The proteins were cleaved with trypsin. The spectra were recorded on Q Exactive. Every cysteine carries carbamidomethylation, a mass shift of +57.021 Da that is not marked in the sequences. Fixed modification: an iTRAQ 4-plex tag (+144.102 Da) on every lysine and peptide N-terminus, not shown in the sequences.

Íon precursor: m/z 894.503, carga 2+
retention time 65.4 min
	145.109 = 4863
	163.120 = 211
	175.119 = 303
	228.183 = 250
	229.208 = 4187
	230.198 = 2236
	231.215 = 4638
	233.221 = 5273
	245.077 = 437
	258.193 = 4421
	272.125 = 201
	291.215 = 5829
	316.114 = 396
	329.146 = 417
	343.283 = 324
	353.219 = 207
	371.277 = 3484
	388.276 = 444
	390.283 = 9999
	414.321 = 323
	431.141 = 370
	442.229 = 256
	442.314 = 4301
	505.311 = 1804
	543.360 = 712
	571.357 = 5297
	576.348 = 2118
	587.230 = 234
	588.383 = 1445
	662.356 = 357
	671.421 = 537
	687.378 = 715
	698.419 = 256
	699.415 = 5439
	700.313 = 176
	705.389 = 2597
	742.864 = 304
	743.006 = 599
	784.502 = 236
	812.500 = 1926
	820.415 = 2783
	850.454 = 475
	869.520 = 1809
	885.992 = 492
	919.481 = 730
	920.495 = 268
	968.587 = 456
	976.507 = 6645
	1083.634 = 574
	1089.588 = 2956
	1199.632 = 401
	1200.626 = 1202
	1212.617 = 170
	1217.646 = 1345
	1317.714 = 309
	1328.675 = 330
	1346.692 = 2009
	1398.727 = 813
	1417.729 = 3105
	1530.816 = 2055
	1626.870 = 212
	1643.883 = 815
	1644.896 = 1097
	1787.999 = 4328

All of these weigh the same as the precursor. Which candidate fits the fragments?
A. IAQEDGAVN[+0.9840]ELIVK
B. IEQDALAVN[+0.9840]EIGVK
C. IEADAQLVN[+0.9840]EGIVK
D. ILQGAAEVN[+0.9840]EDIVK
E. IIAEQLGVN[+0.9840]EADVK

E (IIAEQLGVN[+0.9840]EADVK).

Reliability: confident, 99%
Assignments: y1 = 291.215; y2 = 390.283; y3 = 505.311; y4 = 576.348; y5 = 705.389; y6 = 820.415; y7 = 919.481; y8 = 976.507; y9 = 1089.588; y10 = 1217.646; y11 = 1346.692; y12 = 1417.729; y13 = 1530.816; b1 = 258.193; b2 = 371.277; b3 = 442.314; b4 = 571.357; b5 = 699.415; b6 = 812.500; b7 = 869.520; b8 = 968.587; b12 = 1398.727; y5-H2O = 687.378; y10-H2O = 1199.632; y10-NH3 = 1200.626; y11-H2O = 1328.675; a1 = 230.198; a2 = 343.283; a3 = 414.321; a4 = 543.360; a5 = 671.421; a6 = 784.502; precursor-NH3++ = 885.992; precursor = 1787.999; int N[+0.9840]E = 245.077; int GVN[+0.9840] = 272.125; int N[+0.9840]EA = 316.114; int AEQ = 329.146; int N[+0.9840]EAD = 431.141; int IAEQ = 442.229; tag ion = 145.109